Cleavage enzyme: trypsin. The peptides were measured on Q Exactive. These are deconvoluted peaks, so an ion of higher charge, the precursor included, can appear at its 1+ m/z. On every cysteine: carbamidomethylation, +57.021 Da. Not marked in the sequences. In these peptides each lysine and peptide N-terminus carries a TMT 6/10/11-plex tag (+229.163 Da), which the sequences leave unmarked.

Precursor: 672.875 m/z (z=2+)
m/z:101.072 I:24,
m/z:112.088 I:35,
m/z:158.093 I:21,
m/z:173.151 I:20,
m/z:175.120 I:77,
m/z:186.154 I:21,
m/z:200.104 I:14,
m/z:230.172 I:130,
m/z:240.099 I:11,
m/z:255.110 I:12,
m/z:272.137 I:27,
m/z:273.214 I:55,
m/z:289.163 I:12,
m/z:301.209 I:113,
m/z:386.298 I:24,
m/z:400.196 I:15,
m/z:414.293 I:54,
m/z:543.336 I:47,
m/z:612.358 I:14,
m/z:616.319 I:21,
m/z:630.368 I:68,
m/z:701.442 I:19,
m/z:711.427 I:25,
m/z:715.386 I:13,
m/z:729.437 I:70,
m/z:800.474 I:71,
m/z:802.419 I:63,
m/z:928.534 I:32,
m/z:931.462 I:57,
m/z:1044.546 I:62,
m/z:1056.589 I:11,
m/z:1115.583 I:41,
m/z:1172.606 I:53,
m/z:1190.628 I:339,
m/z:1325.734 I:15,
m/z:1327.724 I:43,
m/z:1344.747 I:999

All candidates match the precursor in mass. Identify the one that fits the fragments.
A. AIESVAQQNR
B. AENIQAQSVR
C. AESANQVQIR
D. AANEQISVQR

Best fit: A

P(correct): 99%
Marked peaks:
mz,ion
1344.747,p
230.172,tag ion
301.209,b1
175.120,y1
800.474,b6
729.437,b5
630.368,b4
802.419,y7
1044.546,y9
931.462,y8
273.214,a1
414.293,b2
543.336,b3
112.088,imm. R-NH3
928.534,b7
272.137,y2-NH3
711.427,b5-H2O
101.072,imm. Q
386.298,a2
616.319,y5
158.093,y1-NH3
701.442,a5
400.196,y3-NH3
612.358,b4-H2O
715.386,y6
289.163,y2
1056.589,b8